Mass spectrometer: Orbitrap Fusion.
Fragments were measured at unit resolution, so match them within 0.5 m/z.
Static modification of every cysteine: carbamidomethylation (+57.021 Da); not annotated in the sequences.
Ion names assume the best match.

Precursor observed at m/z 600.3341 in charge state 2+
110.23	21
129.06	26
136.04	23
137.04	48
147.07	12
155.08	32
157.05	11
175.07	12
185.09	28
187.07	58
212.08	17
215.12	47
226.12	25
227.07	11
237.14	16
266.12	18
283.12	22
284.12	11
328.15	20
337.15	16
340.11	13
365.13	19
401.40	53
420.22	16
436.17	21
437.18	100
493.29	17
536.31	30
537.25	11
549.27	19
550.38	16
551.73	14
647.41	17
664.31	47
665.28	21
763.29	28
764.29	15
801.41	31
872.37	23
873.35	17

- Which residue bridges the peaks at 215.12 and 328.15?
  The spacing of 113.03 matches leucine or isoleucine (L/I), whose residue mass is 113.08.

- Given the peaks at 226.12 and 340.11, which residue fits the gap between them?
  For a gap of 113.99, the match is asparagine (N), with residue mass 114.04.

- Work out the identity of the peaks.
  137.04	y1-H2O
155.08	y1
187.07	a2
215.12	b2
226.12	y2
328.15	b3
340.11	y3
401.40	y7^2+
420.22	y4-NH3
437.18	y4
493.29	y9^2+
536.31	y5
537.25	y5 M+1
664.31	y6
665.28	y6 M+1
763.29	b7
764.29	b7 M+1
801.41	y7
872.37	y8
873.35	y8 M+1

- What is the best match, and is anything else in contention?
  DVLAHQVPNAK[Label:13C(6)15N(2)]
Probability: 99%
Competing matches: none close

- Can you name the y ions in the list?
  y1, y2, y3, y4, y5, y6, y7, y8 and y9.

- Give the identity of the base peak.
  Ion y4 is the peak at m/z 437.18: the last 4 residues (PNAK), charge 1+.

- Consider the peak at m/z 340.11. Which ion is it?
  The peak at m/z 340.11 belongs to y3, i.e. the last 3 residues (NAK), charge 1+.